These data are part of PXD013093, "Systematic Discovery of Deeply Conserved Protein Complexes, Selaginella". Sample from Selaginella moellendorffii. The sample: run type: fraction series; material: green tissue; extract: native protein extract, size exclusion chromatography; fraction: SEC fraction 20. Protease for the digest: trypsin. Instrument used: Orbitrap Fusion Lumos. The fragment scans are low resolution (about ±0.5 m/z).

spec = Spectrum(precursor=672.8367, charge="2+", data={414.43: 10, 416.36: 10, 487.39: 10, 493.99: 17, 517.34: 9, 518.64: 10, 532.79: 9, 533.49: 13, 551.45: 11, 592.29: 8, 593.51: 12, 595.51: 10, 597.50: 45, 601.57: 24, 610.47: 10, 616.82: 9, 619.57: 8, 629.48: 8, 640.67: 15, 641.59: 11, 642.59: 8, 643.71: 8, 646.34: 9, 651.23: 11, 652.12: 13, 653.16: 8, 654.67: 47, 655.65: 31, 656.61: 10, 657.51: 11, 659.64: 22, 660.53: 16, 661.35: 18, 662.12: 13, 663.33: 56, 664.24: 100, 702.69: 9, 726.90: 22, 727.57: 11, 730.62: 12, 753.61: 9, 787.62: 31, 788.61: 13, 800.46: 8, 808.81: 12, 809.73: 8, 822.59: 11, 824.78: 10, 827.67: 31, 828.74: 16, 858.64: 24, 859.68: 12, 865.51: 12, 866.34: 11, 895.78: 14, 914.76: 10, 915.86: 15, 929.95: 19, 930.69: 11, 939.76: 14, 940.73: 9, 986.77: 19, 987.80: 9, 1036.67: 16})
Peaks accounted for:
y5: 593.51
y6 +H: 730.62
y7 +G: 787.62
y8 +A: 858.64
y10 +GA: 986.77
b5: 416.36
b6 +A: 487.39
b8-H2O: 597.50
precursor-H2O++: 664.24
y7 13C: 788.61
y8 13C: 859.68
y10 13C: 987.80
Interpretation: [Acetyl]-TSGAGAAGHSLAFR (0.99)
Theoretical neutral mass: 1343.6582 Da; Share of listed intensity explained: 29%; Bonds covered: 6 of 13; Observed mass: 1343.659 Da